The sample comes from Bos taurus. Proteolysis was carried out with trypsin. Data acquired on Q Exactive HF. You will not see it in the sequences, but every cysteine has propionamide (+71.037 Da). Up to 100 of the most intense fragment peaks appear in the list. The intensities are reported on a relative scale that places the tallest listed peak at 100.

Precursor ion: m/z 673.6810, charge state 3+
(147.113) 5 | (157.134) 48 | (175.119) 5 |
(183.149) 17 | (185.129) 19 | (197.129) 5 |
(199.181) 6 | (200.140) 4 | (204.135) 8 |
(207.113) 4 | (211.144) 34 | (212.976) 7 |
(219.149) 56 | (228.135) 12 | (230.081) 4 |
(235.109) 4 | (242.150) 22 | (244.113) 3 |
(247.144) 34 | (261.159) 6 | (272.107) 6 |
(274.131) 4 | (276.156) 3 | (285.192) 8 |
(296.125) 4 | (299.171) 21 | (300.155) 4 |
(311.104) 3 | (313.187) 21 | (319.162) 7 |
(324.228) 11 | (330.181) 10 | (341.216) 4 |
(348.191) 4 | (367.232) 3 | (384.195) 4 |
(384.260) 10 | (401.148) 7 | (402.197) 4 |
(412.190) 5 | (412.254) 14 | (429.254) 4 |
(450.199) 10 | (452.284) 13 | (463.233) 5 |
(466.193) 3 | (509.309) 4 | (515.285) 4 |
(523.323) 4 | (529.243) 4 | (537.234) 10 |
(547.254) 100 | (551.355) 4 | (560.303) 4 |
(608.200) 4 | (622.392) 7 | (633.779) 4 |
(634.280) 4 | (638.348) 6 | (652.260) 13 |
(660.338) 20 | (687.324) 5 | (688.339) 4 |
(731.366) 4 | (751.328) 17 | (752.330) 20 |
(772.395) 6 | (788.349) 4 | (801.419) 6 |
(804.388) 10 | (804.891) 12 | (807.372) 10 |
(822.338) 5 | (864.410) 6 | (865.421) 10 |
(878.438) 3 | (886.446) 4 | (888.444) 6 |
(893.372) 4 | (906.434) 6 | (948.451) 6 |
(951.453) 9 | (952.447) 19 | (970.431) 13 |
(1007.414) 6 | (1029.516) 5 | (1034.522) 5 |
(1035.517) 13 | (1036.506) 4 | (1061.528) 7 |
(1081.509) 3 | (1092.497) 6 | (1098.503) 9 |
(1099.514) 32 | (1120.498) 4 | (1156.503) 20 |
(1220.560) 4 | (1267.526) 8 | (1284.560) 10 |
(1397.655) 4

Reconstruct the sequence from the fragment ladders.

Precursor record: m/z 673.6810 | charge 3+ | neutral mass 2018.021 Da.

We read the y series from the C-terminus, starting from water plus a proton (19.018):
y1 147.113: +128.095 = K
y2 276.156: +129.043 = E
y3 450.199: +174.043 = C(+71.04)
y4 547.254: +97.055 = P
y5 660.338: +113.084 = L/I
y6 807.372: +147.034 = M(+15.99)
y7 970.431: +163.059 = Y
y? 1156.503: +186.072 = a gap, perhaps W, or A + D, or E + G
y? 1284.560: +128.057 = Q
y? 1397.655: +113.095 = L/I
Difference between MH+ and the last y ion: 621.37 = a gap that this step does not resolve

From the N-terminus, the b series, with one proton (1.007) as its origin:
b2 185.129: +184.122 = a gap, perhaps A + L/I
b3 242.150: +57.021 = G
b4 313.187: +71.037 = A
b5 412.254: +99.067 = V
b6 509.309: +97.055 = P
b7 622.392: +113.083 = L/I

What the steps support is [184.122 Da]GAVPLLQ[186.072 Da]YM[Oxidation]LPCEK; they leave the rest open. I and L are not distinguished.

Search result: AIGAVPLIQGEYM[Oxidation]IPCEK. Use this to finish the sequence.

AI accounts for the 184.122 gap (calc. 184.121).
GE accounts for the 186.072 gap (calc. 186.064).
Peptide mass: 2018.022 Da (calculated).

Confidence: confident
Assigned peaks: y1 at 147.113, a2 at 157.134, b2 at 185.129, int(GAV) at 228.135, b3 at 242.150, y4++ at 274.131, y2 at 276.156, a4 at 285.192, int(IQG) at 299.171, b4 at 313.187, int(PLI) at 324.228, int(IGAV) at 341.216, a5 at 384.260, int(PCE) at 401.148, b5 at 412.254, y3 at 450.199, int(PLIQ) at 452.284, b6 at 509.309, y4-H2O at 529.243, y4 at 547.254, b7 at 622.392, y10-H2O++ at 633.779, y10-H2O++ 13C at 634.280, int(PLIQGE) at 638.348, y5 at 660.338, y13-CH4SO++ at 772.395, y13++ at 804.388, y13++ 13C at 804.891, y6 at 807.372, y7-CH4SO at 906.434, y7 at 970.431, y9-CH4SO at 1092.497, y9 at 1156.503, y10-CH4SO at 1220.560, y10-NH3 at 1267.526, y10 at 1284.560, y11 at 1397.655